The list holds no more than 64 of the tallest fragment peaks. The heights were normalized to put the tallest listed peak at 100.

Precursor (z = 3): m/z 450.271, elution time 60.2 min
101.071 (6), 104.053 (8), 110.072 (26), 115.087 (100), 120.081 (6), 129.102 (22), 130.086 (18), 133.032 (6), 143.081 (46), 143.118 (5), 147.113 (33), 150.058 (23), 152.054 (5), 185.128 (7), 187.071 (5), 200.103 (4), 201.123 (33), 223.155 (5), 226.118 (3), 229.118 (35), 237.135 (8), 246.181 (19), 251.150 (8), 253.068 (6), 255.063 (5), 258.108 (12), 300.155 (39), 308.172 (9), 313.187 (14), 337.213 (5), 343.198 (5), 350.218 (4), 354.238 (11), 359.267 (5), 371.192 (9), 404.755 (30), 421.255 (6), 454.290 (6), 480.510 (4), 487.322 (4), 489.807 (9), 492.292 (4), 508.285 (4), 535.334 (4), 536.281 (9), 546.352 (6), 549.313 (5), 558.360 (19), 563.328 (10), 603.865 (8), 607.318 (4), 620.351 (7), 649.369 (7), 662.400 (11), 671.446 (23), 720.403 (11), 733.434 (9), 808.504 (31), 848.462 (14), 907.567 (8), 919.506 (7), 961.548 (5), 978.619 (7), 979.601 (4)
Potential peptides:
- AADLAVHLAQIVK, 99%
Formula: C61H105N17O17 | Monoisotopic mass: 1347.7874 Da | Explained intensity: 76% | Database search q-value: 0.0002 | Protein: Succinate--CoA ligase [ADP-forming] subunit beta, mitochondrial (ScsbetaA, Q95U38) | Organism: Drosophila melanogaster | Order not fixed by the main ion series: none
What each peak is: 115.09 is a2, 143.08 is b2, 300.16 is int. ADL, 229.12 is int. DL, 147.11 is y1, 201.12 is int. DL-CO, 808.50 is y7, 404.76 is y7++, 110.07 is imm(H), 671.45 is y6, 129.10 is y1-H2O, 246.18 is y2, 558.36 is y5, 130.09 is y1-NH3, 313.19 is int. LAQ, 258.11 is b3, 371.19 is b4, 489.81 is y9++, 308.17 is int. AVH, 237.14 is int. VH, 907.57 is y8, 251.15 is int. HL, 603.87 is y11++, 185.13 is int. LA, 978.62 is y9, 421.26 is int. LAVH, 454.29 is y8++, 101.07 is imm(Q), 546.35 is y10++, 359.27 is y3, 187.07 is int. AD, 343.20 is a4, 223.16 is int. HL-CO, 487.32 is y4, 350.22 is int. VHL, 200.10 is int. AQ

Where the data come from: Organism(s): Drosophila melanogaster. Peptides were generated by digestion with trypsin. Precursors were fragmented using HCD; instrument: Q Exactive.